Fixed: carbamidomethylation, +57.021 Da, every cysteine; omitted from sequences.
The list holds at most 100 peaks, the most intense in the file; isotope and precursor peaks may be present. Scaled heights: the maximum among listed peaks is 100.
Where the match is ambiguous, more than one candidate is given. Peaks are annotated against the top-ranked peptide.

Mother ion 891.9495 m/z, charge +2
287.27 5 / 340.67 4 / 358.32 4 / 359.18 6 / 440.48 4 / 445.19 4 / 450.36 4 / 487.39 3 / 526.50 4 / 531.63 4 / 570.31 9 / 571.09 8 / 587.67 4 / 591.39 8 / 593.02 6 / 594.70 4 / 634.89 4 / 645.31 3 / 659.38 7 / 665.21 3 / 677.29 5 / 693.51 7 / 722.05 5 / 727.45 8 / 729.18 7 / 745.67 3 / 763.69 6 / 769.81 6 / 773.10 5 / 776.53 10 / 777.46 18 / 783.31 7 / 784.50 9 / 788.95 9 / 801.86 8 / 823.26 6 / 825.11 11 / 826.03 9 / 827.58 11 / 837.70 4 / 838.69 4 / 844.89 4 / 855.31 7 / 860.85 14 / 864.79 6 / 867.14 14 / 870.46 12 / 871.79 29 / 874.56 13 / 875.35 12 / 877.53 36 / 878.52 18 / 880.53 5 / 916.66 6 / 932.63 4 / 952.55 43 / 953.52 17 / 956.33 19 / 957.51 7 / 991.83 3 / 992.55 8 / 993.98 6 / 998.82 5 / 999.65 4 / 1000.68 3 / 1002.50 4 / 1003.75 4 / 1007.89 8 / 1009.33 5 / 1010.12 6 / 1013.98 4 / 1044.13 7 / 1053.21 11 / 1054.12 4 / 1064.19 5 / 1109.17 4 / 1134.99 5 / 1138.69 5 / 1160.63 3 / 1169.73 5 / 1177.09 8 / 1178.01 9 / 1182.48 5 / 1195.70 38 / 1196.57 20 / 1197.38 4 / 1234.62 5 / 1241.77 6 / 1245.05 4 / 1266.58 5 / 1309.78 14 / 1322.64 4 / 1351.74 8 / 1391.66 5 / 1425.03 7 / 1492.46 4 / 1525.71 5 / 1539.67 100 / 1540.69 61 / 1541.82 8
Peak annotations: 827.58 (y7), 1195.70 (y11), 784.50 (b9), 956.33 (b11 +GD), 1539.67 (b16), 570.31 (b7-H2O), 445.19 (a6), 957.51 (b11 iso1), 1196.57 (y11 iso1), 1540.69 (b16 iso1)
Ranked matches:
- TEGAGGDPVGDLKNIDPK, 0.90
Mods: none; Molecular formula: C75H123N21O29; Matched intensity: 29%; Bonds covered: 4 of 17; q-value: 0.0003; Residues the ladder does not order: T1-D7, P8-V9, G10-D11, L12-D16, P17-K18

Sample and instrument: Experimental condition: material: root nodule bacteroids. The peptides come from proteins digested with trypsin. Fragment spectra were generated by CID and measured on LTQ Orbitrap. Fragment tolerance: 0.5 m/z.